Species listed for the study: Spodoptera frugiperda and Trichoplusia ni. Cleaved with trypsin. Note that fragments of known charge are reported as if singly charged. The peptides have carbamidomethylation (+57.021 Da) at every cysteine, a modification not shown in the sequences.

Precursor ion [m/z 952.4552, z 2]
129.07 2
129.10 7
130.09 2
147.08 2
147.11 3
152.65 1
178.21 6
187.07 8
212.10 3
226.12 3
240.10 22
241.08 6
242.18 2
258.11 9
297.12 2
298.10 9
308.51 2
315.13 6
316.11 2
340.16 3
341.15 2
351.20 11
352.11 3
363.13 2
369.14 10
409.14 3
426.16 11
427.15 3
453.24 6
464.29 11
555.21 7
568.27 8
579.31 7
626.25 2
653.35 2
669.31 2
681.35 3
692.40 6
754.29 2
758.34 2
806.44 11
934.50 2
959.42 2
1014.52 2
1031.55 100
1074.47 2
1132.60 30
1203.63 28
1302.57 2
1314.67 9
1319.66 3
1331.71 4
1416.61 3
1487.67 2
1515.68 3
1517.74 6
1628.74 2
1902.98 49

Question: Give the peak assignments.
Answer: y1 = 147.11, y3 = 351.20, y4 = 464.29, y5 = 579.31, y6 = 692.40, y7 = 806.44, y8 = 934.50, y9 = 1031.55, y10 = 1132.60, y11 = 1203.63, y12 = 1331.71, y14 = 1517.74, b2 = 258.11, y1-H2O = 129.10, y1-NH3 = 130.09, y9-NH3 = 1014.52, y12-NH3 = 1314.67, b2-H2O = 240.10, b2-NH3 = 241.08, b3-H2O = 369.14, b4-H2O = 426.16, b4-NH3 = 427.15, b5-H2O = 555.21, b7-H2O = 754.29, internal EG = 187.07, internal PQ = 226.12, internal QEG-H2O = 297.12, internal EGE-H2O = 298.10, internal QEG = 315.13, internal EGE = 316.11, internal PQN = 340.16, internal PQNL = 453.24, internal PQNLD = 568.27, internal PQNLDL = 681.35

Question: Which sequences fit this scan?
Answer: EQEGEQATPQNLDLGFK
Conf.: high